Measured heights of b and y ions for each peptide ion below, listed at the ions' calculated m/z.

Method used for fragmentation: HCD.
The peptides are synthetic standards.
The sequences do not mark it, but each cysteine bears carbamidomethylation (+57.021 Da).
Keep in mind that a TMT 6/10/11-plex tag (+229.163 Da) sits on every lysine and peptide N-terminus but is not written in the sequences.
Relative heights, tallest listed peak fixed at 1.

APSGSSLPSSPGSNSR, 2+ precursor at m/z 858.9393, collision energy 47
- 175.1190 | 0.420 "y1"
- 262.1510 | 0.170 "y2"
- 301.2073 | 1.000 "b1"
- 376.1939 | 0.080 "y3"
- 396.1858 | 0.040 "y8^2"
- 398.2601 | 0.050 "b2"
- 463.2259 | 0.070 "y4"
- 485.2921 | 0.080 "b3"
- 520.2474 | 0.050 "y5"
- 542.3136 | 0.110 "b4"
- 617.3002 | 0.340 "y6"
- 629.3456 | 0.210 "b5"
- 704.3322 | 0.090 "y7"
- 716.3776 | 0.360 "b6"
- 791.3642 | 0.060 "y8"
- 829.4617 | 0.110 "b7"
- 888.4170 | 0.290 "y9"
- 1001.5010 | 0.050 "y10"
- 1013.5465 | 0.010 "b9"
- 1088.5331 | 0.040 "y11"
- 1175.5651 | 0.010 "y12"
- 1232.5865 | 0.020 "y13"
- 1319.6187 | 0.030 "y14"
- 1416.6714 | 0.060 "y15"

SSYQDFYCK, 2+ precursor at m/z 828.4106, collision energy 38
- 317.2022 | 0.330 "b1"
- 376.2757 | 0.290 "y1"
- 404.2343 | 0.300 "b2"
- 536.3064 | 0.420 "y2"
- 567.2976 | 0.230 "b3"
- 695.3562 | 0.190 "b4"
- 699.3697 | 0.290 "y3"
- 810.3831 | 1.000 "b5"
- 846.4381 | 0.550 "y4"
- 957.4515 | 0.270 "b6"
- 961.4651 | 0.180 "y5"
- 1089.5237 | 0.110 "y6"
- 1120.5149 | 0.110 "b7"
- 1252.5870 | 0.130 "y7"
- 1280.5455 | 0.060 "b8"
- 1339.6190 | 0.100 "y8"

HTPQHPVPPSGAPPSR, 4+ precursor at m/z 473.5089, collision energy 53
- 175.1190 | 0.600 "y1"
- 180.1055 | 0.040 "y3^2"
- 184.1182 | 0.040 "b1^2"
- 228.6319 | 0.130 "y4^2"
- 234.6420 | 0.040 "b2^2"
- 262.1510 | 0.170 "y2"
- 347.1977 | 0.040 "b4^2"
- 359.2037 | 1.000 "y3"
- 367.2291 | 0.770 "b1"
- 384.7036 | 0.020 "y8^2"
- 415.7272 | 0.100 "b5^2"
- 456.2565 | 0.640 "y4"
- 464.2535 | 0.030 "b6^2"
- 468.2768 | 0.820 "b2"
- 527.2936 | 0.040 "y5"
- 565.3296 | 0.050 "b3"
- 584.3151 | 0.110 "y6"
- 671.3471 | 0.120 "y7"
- 693.3881 | 0.330 "b4"
- 768.3999 | 0.070 "y8"
- 830.4471 | 0.050 "b5"